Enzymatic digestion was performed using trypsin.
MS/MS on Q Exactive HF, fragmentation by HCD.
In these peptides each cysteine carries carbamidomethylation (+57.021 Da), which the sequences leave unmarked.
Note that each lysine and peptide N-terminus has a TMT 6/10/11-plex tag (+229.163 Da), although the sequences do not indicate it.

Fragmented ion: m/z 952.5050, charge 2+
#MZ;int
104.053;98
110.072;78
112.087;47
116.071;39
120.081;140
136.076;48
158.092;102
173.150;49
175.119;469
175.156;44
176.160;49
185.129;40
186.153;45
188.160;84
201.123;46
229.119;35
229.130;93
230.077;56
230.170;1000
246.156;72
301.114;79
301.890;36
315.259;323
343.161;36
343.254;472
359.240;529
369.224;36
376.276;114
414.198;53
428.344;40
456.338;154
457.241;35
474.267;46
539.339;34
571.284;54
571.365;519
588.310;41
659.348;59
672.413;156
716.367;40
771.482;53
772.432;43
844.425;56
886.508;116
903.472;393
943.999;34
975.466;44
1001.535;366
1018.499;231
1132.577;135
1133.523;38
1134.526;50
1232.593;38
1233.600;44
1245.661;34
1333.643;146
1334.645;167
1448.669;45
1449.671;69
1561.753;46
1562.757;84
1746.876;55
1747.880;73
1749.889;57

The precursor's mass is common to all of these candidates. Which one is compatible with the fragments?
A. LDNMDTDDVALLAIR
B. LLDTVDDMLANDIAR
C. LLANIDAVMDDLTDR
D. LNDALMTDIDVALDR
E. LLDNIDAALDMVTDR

Chosen: B (LLDTVDDMLANDIAR). In terms of matched b and y ions, the counts are 4 for A, 23 for B, 5 for C, 4 for D and 7 for E.

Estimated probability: 0.99
Peak labels: 230.170 [tag ion], 359.240 [y3], 571.365 [b3], 343.254 [b1], 175.119 [y1], 903.472 [y8], 1001.535 [b7], 315.259 [a1], 1018.499 [y9], 1334.645 [y12 isotope], 672.413 [b4], 456.338 [b2], 1333.643 [y12], 1132.577 [b8], 886.508 [b6], 158.092 [y1-NH3], 104.053 [imm. M], 229.130 [y2-NH3], 1562.757 [y14 isotope], 301.114 [int(AND)], 246.156 [y2], 1449.671 [y13 isotope], 659.348 [y6], 230.077 [int(ND)], 571.284 [y5-NH3], 414.198 [int(LAND)], 771.482 [b5], 1134.526 [y10 isotope], 112.087 [imm. R-NH3], 474.267 [y4], 201.123 [int(TV)], 1561.753 [y14], 1448.669 [y13], 1233.600 [y11 isotope], 772.432 [y7], 588.310 [y5], 428.344 [a2], 185.129 [int(LA)], 1133.523 [y10], 1232.593 [y11], 343.161 [int(NDI)], 457.241 [y4-NH3], 229.119 [int(LD)], 1245.661 [b9], 943.999 [parent-NH3++]